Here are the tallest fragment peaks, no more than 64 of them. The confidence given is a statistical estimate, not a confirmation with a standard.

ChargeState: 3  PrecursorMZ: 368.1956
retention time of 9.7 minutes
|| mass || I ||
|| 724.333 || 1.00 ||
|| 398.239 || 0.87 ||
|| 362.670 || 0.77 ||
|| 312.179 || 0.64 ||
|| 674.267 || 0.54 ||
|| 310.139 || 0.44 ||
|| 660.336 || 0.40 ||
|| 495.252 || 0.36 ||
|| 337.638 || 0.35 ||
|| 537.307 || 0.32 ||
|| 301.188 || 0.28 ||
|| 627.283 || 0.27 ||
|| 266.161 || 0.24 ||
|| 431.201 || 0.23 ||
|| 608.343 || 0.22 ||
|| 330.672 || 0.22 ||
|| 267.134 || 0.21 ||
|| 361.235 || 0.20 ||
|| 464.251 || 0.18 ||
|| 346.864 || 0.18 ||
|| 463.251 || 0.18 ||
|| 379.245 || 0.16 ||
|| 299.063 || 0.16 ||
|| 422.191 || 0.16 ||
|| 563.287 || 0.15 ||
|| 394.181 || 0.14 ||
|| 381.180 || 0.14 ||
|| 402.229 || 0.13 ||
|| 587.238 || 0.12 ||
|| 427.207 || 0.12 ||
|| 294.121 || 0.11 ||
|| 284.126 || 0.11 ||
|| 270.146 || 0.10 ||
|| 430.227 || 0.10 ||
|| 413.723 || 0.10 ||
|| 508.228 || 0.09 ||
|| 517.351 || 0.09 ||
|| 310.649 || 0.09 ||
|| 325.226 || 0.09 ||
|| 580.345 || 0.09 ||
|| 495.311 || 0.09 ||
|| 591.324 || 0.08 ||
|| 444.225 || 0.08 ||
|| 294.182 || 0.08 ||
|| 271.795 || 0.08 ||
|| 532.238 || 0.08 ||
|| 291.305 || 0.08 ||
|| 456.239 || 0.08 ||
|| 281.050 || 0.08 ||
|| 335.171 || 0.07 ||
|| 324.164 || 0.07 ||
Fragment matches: y2 +FK at 294.182, y5 +GEM[Oxidation] at 627.283, y6 +P at 724.333, y6++ at 362.670, y7++ +H at 431.201, y8++ +K at 495.252, b3 +IKH at 379.245, y5-CH4SO at 563.287, y6-CH4SO at 660.336, y6-CH4SO++ at 330.672, y7-H2O++ at 422.191, y8-CH4SO++ at 463.251, b3-H2O at 361.235, precursor-CH4SO+++ at 346.864, internal PGE at 284.126
Interpretation: IKHPGEM[Oxidation]FK (almost certain)
Intensity explained: 40%
Observed mass: 1101.565 Da
Residues whose order the peaks leave open: G5-M7, F8-K9
Likely co-fragmented peptide: KM[Oxidation]MTATLSC[Carbamidomethyl]DHR/4 at m/z 367.42, with y2 at 312.179, y3 at 427.207, b4 at 508.228, y4 at 587.238, y5 at 674.267

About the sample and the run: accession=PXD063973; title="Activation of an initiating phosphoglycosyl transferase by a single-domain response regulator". The sample is from Myxococcus xanthus DK 1622. Experimental condition: strain: DK1622 background; material: cells. The protease used was trypsin. Fragmentation: HCD; instrument: Orbitrap Exploris 480.